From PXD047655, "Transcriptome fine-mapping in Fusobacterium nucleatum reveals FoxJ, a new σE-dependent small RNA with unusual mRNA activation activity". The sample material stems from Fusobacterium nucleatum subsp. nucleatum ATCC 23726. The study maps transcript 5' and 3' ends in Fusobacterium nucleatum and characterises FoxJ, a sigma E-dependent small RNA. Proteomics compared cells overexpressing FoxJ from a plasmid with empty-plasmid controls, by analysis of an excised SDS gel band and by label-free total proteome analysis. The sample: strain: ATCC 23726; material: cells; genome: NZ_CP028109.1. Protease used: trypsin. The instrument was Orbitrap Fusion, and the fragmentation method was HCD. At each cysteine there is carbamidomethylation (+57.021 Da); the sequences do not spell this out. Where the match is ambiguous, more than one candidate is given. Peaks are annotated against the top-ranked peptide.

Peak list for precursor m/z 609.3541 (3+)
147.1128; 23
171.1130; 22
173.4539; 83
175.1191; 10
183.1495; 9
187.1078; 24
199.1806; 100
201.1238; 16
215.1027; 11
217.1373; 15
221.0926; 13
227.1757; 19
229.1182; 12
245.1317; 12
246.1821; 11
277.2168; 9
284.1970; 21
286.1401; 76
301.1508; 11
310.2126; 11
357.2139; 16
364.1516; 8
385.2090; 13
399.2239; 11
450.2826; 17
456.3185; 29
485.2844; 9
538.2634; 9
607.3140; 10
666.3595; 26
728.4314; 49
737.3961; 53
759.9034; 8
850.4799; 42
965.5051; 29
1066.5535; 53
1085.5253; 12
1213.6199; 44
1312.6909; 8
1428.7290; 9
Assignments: 147.1128 (y1 +K), 246.1821 (y2 +V), 456.3185 (y4 +PL), 728.4314 (y7 +GNT), 245.1317 (b2 +ML), 217.1373 (a2)
First choice: MLVNSVIDLIGNTPLVK
Conf.: 90%
Lower-ranked matches: none in contention
Calculated monoisotopic mass: 1825.0383 Da
Explained intensity: 14%
Bonds covered: 5 of 16
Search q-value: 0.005
Taxon: Fusobacterium nucleatum